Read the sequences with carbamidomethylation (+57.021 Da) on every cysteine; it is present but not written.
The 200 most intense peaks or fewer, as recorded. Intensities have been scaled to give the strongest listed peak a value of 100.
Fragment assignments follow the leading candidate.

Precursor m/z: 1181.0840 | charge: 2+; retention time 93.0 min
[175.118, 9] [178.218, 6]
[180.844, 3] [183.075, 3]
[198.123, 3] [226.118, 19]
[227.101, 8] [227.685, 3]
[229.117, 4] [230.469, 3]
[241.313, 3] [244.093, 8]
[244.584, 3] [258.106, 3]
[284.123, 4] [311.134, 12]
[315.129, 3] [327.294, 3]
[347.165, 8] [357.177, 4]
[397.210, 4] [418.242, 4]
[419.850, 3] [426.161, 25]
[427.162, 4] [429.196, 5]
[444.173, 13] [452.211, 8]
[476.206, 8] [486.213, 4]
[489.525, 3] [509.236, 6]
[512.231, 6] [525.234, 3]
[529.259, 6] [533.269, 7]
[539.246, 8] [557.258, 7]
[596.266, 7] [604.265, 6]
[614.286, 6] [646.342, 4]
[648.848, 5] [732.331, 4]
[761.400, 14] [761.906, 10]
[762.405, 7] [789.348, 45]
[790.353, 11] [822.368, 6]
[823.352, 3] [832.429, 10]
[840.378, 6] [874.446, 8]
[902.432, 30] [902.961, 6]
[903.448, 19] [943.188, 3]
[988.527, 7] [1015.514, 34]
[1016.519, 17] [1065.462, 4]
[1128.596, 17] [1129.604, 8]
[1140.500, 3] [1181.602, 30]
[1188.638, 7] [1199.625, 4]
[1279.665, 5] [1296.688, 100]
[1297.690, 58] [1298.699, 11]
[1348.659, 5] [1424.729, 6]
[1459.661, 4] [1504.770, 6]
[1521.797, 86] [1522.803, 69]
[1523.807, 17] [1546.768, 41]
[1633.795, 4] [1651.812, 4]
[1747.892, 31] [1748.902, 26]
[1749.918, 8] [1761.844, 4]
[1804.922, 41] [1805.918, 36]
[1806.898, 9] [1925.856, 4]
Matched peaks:
y12: 1296.688
y14: 1521.797
y14 M+1: 1522.803
y12 M+1: 1297.690
y7: 789.348
y17: 1804.922
y17 M+1: 1805.918
y9: 1015.514
y16: 1747.892
y8: 902.432
y16 M+1: 1748.902
b4-H2O: 426.161
int(PQ): 226.118
y14 M+2: 1523.807
y9 M+1: 1016.519
y10: 1128.596
y14++: 761.400
b4: 444.173
b3-H2O: 311.134
y7 M+1: 790.353
y12 M+2: 1298.699
y14++ M+1: 761.906
y1: 175.118
y3: 347.165
int(PE): 227.101
y16 M+2: 1749.918
y10 M+1: 1129.604
int(PEPQ): 452.211
y4: 476.206
b5-H2O: 539.246
int(QD): 244.093
y16++: 874.446
y14++ M+2: 762.405
b6-H2O: 596.266
b5: 557.258
b8: 840.378
a5: 529.259
b6: 614.286
y13: 1424.729
y5: 604.265
y14-NH3: 1504.770
b8-H2O: 822.368
y17++: 902.961
y12-NH3: 1279.665
y12++: 648.848
b4-H2O M+1: 427.162
int(GPE): 284.123
y11: 1199.625
y15-NH3: 1633.795
y6: 732.331
int(QDL): 357.177
int(LGPE): 397.210
b10: 1065.462
int(DL): 229.117
b8-NH3: 823.352
int(AQD): 315.129
int(PQ-CO): 198.123
int(QE): 258.106
b2-H2O: 183.075
Sequences that fit:
* EAQDLGPEPQPALLLGQQEGDR (almost certain)
Molecular formula: C100H161N29O37
Calculated mass: 2360.1608 Da
Intensity explained: 81%
Protein's organism: Homo sapiens
Neutral mass: 2360.153 Da

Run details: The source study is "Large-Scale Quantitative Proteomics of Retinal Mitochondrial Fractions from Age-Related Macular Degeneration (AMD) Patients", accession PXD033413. Biological source: Homo sapiens. The sample: material: retinal pigment epithelium, organelle-enriched fraction; clinical group: early AMD (Minnesota Grading System stage 2). Digestion: trypsin. Acquisition instrument: Orbitrap Fusion Lumos.